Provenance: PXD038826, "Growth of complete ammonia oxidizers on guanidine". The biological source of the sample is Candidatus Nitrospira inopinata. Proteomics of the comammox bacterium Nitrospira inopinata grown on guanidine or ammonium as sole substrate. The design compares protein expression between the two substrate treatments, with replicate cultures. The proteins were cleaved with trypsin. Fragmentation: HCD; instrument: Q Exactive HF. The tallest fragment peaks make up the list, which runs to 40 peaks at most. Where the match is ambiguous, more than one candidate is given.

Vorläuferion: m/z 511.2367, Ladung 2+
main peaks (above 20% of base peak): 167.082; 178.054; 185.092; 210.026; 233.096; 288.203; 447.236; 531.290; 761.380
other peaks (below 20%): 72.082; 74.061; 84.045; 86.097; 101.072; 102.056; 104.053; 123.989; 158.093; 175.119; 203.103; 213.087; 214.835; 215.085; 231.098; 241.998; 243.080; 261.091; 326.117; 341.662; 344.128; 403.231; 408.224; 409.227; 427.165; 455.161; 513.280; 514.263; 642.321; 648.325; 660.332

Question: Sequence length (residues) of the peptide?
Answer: 8 residues long.

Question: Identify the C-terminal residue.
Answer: R, that is, arginine.

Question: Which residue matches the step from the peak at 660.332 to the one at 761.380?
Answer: Gap: 101.048 | Match: threonine (T) | Residue mass: 101.048

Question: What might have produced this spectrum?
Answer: {"EMTEQDLR": "99%"}

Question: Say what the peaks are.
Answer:
y1	175.119
y2	288.203
y3	403.231
y4	531.290
y5	660.332
y6	761.380
b2	261.091
y1-NH3	158.093
y4-H2O	513.280
y4-NH3	514.263
y5-H2O	642.321
b2-H2O	243.080
b3-H2O	344.128
a1	102.056
a2	233.096
internal TE-CO	203.103
internal TE-H2O	213.087
internal TE	231.098
immonium T	74.061
immonium E-H2O	84.045
immonium L/I	86.097
immonium Q	101.072
immonium M	104.053